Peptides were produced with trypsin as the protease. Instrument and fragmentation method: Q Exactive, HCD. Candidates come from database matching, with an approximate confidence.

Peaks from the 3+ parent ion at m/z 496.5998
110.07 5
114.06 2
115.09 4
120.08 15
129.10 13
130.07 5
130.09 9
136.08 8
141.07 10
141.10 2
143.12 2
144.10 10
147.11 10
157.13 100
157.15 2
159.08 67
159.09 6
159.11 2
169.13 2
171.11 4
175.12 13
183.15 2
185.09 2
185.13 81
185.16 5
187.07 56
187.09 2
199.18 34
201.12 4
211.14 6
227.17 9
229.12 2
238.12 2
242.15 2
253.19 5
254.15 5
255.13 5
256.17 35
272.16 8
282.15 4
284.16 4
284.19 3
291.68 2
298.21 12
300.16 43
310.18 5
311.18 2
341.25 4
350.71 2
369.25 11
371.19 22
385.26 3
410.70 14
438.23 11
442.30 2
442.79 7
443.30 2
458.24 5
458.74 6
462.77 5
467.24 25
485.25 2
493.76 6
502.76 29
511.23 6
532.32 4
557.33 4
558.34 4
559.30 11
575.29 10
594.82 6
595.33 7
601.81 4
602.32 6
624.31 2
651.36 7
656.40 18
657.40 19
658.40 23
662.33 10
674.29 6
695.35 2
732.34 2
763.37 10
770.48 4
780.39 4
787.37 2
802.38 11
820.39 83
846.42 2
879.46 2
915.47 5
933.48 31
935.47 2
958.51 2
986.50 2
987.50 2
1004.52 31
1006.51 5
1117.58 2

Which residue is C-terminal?
Lysine, written K.

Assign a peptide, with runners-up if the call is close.
  DALAIAIGTSHGAYK [99%]

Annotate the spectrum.
110.07 is imm(H), 129.10 is y1-H2O, 130.09 is y1-NH3, 136.08 is imm(Y), 143.12 is internal-IG-CO, 147.11 is y1, 157.13 is internal-AL-CO, 159.08 is a2, 171.11 is internal-IG, 185.13 is internal-AL, 187.07 is b2, 242.15 is internal-AIG, 256.17 is internal-ALA, 272.16 is a3, 282.15 is b3-H2O, 298.21 is internal-LAI, 300.16 is b3, 310.18 is y2, 311.18 is y2 isotope, 369.25 is internal-ALAI, 371.19 is b4, 410.70 is y8 2+, 438.23 is y4, 458.24 is y9-H2O 2+, 467.24 is y9 2+, 493.76 is y10-H2O 2+, 502.76 is y10 2+, 559.30 is y11 2+, 575.29 is y5, 594.82 is y12 2+, 595.33 is y12 2+ isotope, 651.36 is y13 2+, 662.33 is y6, 763.37 is y7, 802.38 is y8-H2O, 820.39 is y8, 915.47 is y9-H2O, 933.48 is y9, 986.50 is y10-H2O, 987.50 is y10-H2O isotope, 1004.52 is y10

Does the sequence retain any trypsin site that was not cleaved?
No, none.

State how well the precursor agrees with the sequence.
Calc. m/z 496.5999, error -0.3 ppm.

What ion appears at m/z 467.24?
m/z 467.24, ion y9 2+, the last 9 residues (IGTSHGAYK), charge 2+.

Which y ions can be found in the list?
y1, y2, y4, y5, y6, y7, y8, y9, y10, y11, y12 and y13.